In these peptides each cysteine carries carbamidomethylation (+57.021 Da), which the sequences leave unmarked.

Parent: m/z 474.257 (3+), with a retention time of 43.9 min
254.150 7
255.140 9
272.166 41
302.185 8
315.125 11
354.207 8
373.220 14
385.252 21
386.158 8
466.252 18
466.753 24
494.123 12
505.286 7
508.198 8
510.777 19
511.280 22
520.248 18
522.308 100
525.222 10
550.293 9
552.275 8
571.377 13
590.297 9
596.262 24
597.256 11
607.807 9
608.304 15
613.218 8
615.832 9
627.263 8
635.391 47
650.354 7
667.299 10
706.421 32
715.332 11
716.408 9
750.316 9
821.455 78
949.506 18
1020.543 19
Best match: AFS[Dehydrated]IAQDALHIPR (prob. 0.85)
Modifications: dehydration on S3; Share of listed intensity explained: 66%; Bonds covered: 8 of 12; Precursor neutral mass: 1419.749 Da; Order not shown by the fragments: A1-I4, P12-R13
Annotated peaks: y2 (272.166), y3 (385.252), y4 (522.308), y5 (635.391), y6 (706.421), y7 (821.455), y8 (949.506), y9 (1020.543), y9^2 (510.777), b7 (715.332), y2-NH3 (255.140), y4-NH3 (505.286), y8-H2O^2 (466.252), y8-NH3^2 (466.753), int. AQD (315.125), y9^2 M+1 (511.280)

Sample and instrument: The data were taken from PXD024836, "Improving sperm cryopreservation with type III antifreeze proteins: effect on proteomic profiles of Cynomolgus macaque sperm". Conditions of this sample: organism: Macaca fascicularis; material: sperm. Proteins were cut into peptides with trypsin. Instrument for these spectra: timsTOF Pro.